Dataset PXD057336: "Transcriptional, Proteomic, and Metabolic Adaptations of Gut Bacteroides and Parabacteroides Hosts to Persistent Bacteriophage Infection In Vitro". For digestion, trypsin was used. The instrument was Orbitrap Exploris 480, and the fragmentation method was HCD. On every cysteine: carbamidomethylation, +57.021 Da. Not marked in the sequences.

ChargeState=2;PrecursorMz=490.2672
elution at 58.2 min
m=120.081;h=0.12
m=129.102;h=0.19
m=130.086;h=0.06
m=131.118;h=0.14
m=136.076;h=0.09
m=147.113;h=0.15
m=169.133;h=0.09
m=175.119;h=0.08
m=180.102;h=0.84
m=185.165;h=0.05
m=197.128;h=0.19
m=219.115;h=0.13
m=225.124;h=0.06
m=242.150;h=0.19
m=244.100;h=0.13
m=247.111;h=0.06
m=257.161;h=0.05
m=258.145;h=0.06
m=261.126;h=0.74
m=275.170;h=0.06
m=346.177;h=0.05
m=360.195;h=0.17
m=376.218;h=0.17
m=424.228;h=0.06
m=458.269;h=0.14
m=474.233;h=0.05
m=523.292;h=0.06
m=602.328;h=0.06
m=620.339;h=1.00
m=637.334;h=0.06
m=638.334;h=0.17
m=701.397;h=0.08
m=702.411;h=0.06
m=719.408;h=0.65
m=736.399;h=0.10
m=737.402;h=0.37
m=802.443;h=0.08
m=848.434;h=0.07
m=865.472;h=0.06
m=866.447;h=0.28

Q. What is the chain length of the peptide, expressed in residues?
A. A total of 8 residues.

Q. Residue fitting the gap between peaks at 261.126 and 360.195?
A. For a gap of 99.069, the match is valine (V), with residue mass 99.068.

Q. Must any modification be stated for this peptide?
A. Yep: oxidation on M2.

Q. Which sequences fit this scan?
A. {"IM(ox)VPFTQK": 0.99}

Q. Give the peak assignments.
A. 120.081 is imm(F); 129.102 is y1-H2O; 130.086 is y1-NH3; 147.113 is y1; 197.128 is b2-CH4SO; 219.115 is internal-M(ox)V-CO; 247.111 is internal-M(ox)V; 257.161 is y2-H2O; 258.145 is y2-NH3; 261.126 is b2; 275.170 is y2; 346.177 is internal-PFT; 360.195 is b3; 376.218 is y3; 458.269 is parent-CH4SO 2+; 474.233 is internal-PFTQ; 523.292 is y4; 602.328 is y5-H2O; 620.339 is y5; 701.397 is y6-H2O; 719.408 is y6; 802.443 is y7-CH4SO; 848.434 is y7-H2O; 866.447 is y7

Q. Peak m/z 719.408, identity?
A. m/z 719.408 is labelled y6, which refers to the last 6 residues (VPFTQK), charge 1+.